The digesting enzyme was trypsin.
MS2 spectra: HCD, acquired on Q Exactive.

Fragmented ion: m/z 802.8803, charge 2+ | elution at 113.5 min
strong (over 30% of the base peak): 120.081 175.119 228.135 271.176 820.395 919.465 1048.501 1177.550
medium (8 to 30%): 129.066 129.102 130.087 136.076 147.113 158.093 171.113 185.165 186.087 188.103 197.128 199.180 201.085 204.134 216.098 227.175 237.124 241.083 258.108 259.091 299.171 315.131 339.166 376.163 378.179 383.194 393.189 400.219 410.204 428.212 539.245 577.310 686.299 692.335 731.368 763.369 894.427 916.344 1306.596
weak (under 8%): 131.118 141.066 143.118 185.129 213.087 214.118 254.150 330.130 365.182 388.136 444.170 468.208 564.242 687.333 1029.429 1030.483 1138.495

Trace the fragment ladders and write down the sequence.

In neutral form, the 2+ precursor at m/z 802.8803 has a mass of 1603.746 Da.

y series, read from the C-terminus, beginning at water plus a proton (19.018):
y1 175.119: +156.101 = R
y 393.189: +218.070 = a gap, perhaps A + M(+15.99), or M + S
y 577.310: +184.121 = a gap, perhaps A + L/I
y 692.335: +115.025 = D
y 763.369: +71.034 = A
y 820.395: +57.026 = G
y 919.465: +99.070 = V
y 1048.501: +129.036 = E
y 1177.550: +129.049 = E
y 1306.596: +129.046 = E
Subtracting the last y ion from MH+: 298.16 = unidentified residues

From a start of one proton (1.007), the b ions read from the N-terminal end:
b2 171.113: +170.106 = a gap, perhaps A + V, or G + L/I
b3 228.135: +57.022 = G
b4 299.171: +71.036 = A
b5 428.212: +129.041 = E
b7 686.299: +258.087 = a gap consistent with E + E

From these steps alone: (170.106 Da)GAEEEVGAD(184.121 Da)(218.070 Da)R.

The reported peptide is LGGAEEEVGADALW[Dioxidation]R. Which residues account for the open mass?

The gap of 170.106 is LG, calculated 170.106.
The gap of 184.121 is AL, calculated 184.121.
The gap of 218.070 is W[Dioxidation], calculated 218.069.
Whole peptide: calculated 1603.748 Da, measured 1603.746.

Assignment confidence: 90%
Assignments: {"129.07": "internal GA", "143.12": "a2", "158.09": "y1-NH3", "171.11": "b2", "175.12": "y1", "185.13": "internal AL", "186.09": "internal GGA", "201.09": "internal AE", "228.14": "b3", "241.08": "internal EE-H2O", "258.11": "internal GAE", "259.09": "internal EE", "271.18": "a4", "299.17": "b4", "315.13": "internal GGAE", "330.13": "internal AEE", "376.16": "y2-NH3", "388.14": "internal EEE", "393.19": "y2", "400.22": "a5", "410.20": "b5-H2O", "428.21": "b5", "539.25": "b6-H2O", "577.31": "y4", "686.30": "b7", "692.34": "y5", "763.37": "y6", "820.40": "y7", "919.47": "y8", "1030.48": "y9-H2O", "1048.50": "y9", "1177.55": "y10", "1306.60": "y11"}